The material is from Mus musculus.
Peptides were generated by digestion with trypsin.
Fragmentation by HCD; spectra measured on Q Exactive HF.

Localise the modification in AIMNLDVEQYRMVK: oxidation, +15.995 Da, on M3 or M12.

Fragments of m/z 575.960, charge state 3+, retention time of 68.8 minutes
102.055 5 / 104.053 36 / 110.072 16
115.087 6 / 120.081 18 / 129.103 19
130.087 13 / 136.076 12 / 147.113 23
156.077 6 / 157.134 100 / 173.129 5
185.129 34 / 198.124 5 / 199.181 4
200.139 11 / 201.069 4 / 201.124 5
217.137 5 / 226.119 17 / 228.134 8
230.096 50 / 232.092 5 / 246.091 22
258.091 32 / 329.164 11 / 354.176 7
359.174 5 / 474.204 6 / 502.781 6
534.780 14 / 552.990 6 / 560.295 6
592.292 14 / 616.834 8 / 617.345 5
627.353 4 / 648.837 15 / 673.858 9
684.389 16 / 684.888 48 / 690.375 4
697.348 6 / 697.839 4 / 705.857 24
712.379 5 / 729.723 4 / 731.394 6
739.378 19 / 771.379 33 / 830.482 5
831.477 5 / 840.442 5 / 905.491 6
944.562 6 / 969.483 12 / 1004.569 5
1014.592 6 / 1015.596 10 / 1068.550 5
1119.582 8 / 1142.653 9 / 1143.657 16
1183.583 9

Ion evidence (y9++ at 592.292, y10++ at 648.837 and y11++ at 705.857) fits M12, not M3. It is on M12, making the peptide AIMNLDVEQYRM(+15.99)VK.

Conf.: 99%
Peak annotations: immonium E at 102.06, immonium M at 104.05, y1-H2O+ at 129.10, y1-NH3+ at 130.09, immonium Y at 136.08, y1+ at 147.11, a2+ at 157.13, b2+ at 185.13, internal-NL-CO at 200.14, internal-NL at 228.13, internal-MN at 246.09, internal-IMN at 359.17, internal-MNLD at 474.20, y8-CH4SO++ at 502.78, y8++ at 534.78, y9-CH4SO++ at 560.30, y9++ at 592.29, y10-CH4SO++ at 616.83, y10++ at 648.84, y11-CH4SO++ at 673.86, y11-NH3++ at 697.35, y11++ at 705.86, y5+ at 712.38, b7-H2O+ at 739.38, y12++ at 771.38, y6+ at 840.44, y7-CH4SO+ at 905.49, y7+ at 969.48, y8+ at 1068.55, y9-CH4SO+ at 1119.58, y9+ at 1183.58